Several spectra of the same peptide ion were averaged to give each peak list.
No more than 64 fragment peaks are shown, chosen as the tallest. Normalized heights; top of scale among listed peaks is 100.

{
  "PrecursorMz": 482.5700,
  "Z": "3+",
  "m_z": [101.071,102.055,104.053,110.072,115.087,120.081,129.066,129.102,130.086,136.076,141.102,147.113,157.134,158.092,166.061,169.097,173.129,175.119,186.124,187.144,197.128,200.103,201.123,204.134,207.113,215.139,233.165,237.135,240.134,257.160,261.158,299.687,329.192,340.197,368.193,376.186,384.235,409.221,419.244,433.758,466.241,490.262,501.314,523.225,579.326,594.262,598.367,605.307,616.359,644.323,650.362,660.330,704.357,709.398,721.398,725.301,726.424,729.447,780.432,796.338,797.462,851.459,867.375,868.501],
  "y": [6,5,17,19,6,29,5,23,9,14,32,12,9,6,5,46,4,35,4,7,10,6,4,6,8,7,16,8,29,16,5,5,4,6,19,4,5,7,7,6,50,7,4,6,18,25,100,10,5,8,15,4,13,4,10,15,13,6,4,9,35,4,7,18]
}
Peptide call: HEQGAAMAAIGYAR
Certainty: 0.99
Could also be: none
PTMs: none
Monoisotopic mass: 1444.6881 Da
Explained intensity: 31%
Cleavages seen: 8 of 13
Protein: Putative acetolactate synthase isozyme 2 large subunit (ilvG, P0DP89)
Interpreted peaks: [(101.071, "Q immonium"), (102.055, "E immonium"), (104.053, "M immonium"), (110.072, "H immonium"), (136.076, "Y immonium"), (158.092, "y1-NH3+"), (175.119, "y1+"), (200.103, "int(GAA)"), (409.221, "y3+"), (466.241, "y4+"), (523.225, "b5+"), (579.326, "y5+"), (594.262, "b6+"), (650.362, "y6+"), (721.398, "y7+"), (725.301, "b7+"), (796.338, "b8+"), (867.375, "b9+")]

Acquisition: The material is from Escherichia coli. Which fragmentation method? HCD.